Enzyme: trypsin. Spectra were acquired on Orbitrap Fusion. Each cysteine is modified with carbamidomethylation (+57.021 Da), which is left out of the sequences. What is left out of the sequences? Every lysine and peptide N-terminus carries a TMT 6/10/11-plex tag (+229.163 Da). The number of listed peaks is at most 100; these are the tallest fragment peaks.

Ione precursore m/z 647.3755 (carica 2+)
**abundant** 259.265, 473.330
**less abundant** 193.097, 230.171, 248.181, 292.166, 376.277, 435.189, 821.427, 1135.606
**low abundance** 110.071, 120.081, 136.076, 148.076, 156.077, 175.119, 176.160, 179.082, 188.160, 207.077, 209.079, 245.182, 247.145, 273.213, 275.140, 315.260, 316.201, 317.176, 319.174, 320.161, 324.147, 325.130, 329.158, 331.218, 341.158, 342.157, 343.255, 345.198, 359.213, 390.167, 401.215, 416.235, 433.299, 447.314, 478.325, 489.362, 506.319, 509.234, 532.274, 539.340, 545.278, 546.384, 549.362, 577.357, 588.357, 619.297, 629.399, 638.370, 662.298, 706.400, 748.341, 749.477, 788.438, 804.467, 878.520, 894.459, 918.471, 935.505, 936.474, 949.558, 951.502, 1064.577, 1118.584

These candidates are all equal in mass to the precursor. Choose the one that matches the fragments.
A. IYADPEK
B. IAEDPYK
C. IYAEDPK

C, which is IYAEDPK.

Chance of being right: 99%
Peak assignments: 376.28 is y1, 473.33 is y2, 588.36 is y3, 788.44 is y5, 951.50 is y6, 343.26 is b1, 506.32 is b2, 577.36 is b3, 706.40 is b4, 821.43 is b5, 918.47 is b6, 315.26 is a1, 478.33 is a2, 549.36 is a3, 638.37 is p-H2O++, 136.08 is immonium Y, 230.17 is tag ion
Further peaks fit a co-eluting peptide: EMEEIGK, charge 2, m/z 647.36; its peaks: 433.30 is y2, 546.38 is y3, 619.30 is b3, 748.34 is b4, 804.47 is y5, 935.51 is y6